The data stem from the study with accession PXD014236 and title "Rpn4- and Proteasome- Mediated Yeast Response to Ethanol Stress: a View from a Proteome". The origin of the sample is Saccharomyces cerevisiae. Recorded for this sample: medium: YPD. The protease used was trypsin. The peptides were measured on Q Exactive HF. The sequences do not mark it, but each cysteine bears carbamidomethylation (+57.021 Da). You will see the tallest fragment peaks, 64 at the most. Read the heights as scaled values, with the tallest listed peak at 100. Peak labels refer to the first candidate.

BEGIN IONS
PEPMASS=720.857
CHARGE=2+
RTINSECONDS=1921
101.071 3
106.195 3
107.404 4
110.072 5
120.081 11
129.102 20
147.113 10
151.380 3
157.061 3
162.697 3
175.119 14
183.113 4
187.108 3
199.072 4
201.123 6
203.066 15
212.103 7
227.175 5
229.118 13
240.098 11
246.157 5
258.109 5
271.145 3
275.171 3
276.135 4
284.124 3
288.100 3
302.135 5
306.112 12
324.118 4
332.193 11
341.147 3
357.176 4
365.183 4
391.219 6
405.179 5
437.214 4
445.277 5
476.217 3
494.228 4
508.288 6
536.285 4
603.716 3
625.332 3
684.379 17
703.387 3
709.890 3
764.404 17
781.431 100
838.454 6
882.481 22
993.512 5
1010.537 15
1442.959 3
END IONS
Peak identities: 781.431: y7, 882.481: y8, 764.404: y7-NH3, 684.379: y6, 203.066: b2, 1010.537: y9, 175.119: y1, 229.118: int(VE), 240.098: int(EQ-H2O), 212.103: int(PN), 201.123: int(VE-CO), 391.219: y7++, 302.135: b3, 258.109: int(EQ), 246.157: y2, 993.512: y9-NH3, 437.214: int(PPNQ), 536.285: int(PPNQV), 357.176: int(VEQ), 101.071: Q immonium, 284.124: b3-H2O
What it could be:
1. SDVEQTPPNQVAR, 0.99
PTMs: none
Molecular formula: C59H97N19O23
Calculated monoisotopic mass: 1439.7005 Da
Share of listed intensity explained: 62%
Bond coverage: 8 of 12
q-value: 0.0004
Order not fixed by the main ion series: S1-D2, P8-V11